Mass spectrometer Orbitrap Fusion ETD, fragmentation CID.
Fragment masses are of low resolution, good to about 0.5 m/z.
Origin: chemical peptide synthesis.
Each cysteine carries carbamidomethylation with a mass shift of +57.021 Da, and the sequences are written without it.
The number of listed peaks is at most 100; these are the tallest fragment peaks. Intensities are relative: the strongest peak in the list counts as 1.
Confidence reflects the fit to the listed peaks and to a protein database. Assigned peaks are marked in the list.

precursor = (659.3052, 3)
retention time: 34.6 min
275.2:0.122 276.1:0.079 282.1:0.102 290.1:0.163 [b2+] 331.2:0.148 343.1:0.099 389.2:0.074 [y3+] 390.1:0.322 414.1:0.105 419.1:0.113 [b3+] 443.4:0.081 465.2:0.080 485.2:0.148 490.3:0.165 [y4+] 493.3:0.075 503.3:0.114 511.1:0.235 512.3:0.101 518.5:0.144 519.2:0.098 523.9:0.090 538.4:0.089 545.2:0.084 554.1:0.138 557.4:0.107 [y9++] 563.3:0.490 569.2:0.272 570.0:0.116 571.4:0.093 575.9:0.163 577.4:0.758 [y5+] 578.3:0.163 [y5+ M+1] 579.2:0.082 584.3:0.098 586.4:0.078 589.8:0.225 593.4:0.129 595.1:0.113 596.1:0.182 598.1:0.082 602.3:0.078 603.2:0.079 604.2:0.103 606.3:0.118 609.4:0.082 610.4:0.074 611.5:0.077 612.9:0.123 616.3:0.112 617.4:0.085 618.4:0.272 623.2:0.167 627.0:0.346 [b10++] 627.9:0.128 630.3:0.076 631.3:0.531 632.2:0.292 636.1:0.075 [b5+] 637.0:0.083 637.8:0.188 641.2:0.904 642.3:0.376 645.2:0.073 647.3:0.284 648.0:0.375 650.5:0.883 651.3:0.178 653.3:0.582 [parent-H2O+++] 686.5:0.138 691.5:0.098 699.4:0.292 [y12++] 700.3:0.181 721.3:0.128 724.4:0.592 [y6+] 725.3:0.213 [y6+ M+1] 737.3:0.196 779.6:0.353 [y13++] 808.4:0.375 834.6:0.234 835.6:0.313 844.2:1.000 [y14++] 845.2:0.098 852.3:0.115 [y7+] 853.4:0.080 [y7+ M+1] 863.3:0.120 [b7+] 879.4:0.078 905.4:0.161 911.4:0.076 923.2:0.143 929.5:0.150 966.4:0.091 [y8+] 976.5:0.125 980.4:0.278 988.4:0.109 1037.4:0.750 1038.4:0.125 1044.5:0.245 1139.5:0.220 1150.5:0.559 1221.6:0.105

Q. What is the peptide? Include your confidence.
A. CEECGKVFNQFSTLTR
Estimated confidence: 0.99

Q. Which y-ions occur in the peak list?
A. y3, y4, y5, y6, y7, y8, y9, y12, y13 and y14.

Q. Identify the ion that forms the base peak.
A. The peak at m/z 844.2 is assigned to y14++, which represents the last 14 residues (ECGKVFNQFSTLTR), charge 2+.

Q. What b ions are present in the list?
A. b2, b3, b5, b7 and b10.